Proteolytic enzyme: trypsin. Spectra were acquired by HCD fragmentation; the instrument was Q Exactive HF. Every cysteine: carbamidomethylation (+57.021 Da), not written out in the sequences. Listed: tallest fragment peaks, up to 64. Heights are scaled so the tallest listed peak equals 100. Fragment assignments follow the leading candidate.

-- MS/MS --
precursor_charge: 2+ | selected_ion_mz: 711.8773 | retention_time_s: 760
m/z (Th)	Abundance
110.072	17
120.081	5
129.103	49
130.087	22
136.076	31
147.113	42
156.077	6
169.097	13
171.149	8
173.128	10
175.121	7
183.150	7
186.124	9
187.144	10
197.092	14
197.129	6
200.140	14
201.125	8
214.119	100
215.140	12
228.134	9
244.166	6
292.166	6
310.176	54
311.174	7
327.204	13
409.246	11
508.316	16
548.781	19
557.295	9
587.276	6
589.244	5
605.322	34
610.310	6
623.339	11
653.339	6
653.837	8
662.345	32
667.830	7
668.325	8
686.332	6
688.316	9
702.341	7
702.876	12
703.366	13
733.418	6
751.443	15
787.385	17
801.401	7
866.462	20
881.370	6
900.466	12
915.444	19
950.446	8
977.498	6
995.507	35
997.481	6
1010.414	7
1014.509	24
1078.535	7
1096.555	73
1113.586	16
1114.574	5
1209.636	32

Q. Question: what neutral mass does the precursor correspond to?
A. Take the m/z, subtract 1.00728, multiply what remains by 2, and you get 1421.740 Da.

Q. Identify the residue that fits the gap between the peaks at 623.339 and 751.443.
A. For a gap of 128.104, the match is lysine (K), with residue mass 128.095.

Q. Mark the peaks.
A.
214.119  b2
1096.555  y9
310.176  y2
129.103  y1-H2O
147.113  y1
995.507  y8
605.322  y10²⁺
1209.636  y10
662.345  y11²⁺
136.076  Imm-Y
1014.509  b9
130.087  y1-NH3
866.462  y7
548.781  y9²⁺
915.444  b8
508.316  y4
1113.586  b10
751.443  y6
197.092  b2-NH3
200.140  internal NL-CO
327.204  b3
703.366  precursor-NH3²⁺
702.876  precursor-H2O²⁺
215.140  internal LT
623.339  y5
409.246  y3
187.144  internal LT-CO
228.134  internal NL
186.124  a2
557.295  b5
653.837  y11-NH3²⁺
1078.535  y9-H2O
733.418  y6-H2O
292.166  y2-H2O
997.481  b9-NH3
977.498  y8-H2O
653.339  y11-H2O²⁺
197.129  internal LT-H2O

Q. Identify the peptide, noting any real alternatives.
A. VNLTEDKDVVYK (secure)